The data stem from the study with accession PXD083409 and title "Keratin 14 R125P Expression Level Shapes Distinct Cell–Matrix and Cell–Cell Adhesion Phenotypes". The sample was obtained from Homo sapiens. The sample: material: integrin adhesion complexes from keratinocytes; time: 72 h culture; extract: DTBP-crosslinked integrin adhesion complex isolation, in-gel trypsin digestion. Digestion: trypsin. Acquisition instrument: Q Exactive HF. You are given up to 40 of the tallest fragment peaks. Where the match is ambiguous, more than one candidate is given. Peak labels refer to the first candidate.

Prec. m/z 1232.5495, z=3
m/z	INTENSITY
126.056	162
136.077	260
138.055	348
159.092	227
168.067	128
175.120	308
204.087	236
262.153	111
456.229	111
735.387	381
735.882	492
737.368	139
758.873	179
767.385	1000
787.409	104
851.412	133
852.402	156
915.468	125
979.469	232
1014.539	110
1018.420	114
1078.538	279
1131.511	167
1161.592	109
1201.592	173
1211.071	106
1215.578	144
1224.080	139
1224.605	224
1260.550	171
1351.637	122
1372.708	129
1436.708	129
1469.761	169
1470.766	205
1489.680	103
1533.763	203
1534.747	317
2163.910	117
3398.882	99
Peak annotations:
ion	m/z
y1	175.120
y2	262.153
y6	737.368
y7	851.412
y8	979.469
y9	1078.538
y12	1436.708
y13	1533.763
y13++	767.385
b8	1018.420
b9	1131.511
b10	1260.550
y7-CH4SO	787.409
y8-CH4SO	915.468
y9-CH4SO	1014.539
y12-CH4SO	1372.708
y13-CH4SO	1469.761
y13-CH4SO++	735.387
y13-NH3++	758.873
internal PPNF	456.229
Imm-Y	136.077
Imm-W	159.092
y13-CH4SO++ iso1	735.882
y13-CH4SO iso1	1470.766
Best hit: GGYYYYHNLETQEGGWDEPPNFVQNSM[Oxidation]QLSR (confidence 90%)
PTMs: oxidation on M27; Formula: C164H227N43O54S; Monoisotopic mass: 3694.6059 Da; Precursor error: +5.6 ppm; Share of listed intensity explained: 67%; Backbone bonds with an ion: 11 of 30; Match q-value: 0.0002; Source protein: Ras GTPase-activating-like protein IQGAP1 (IQGAP1, P46940); Observed mass: 3694.627 Da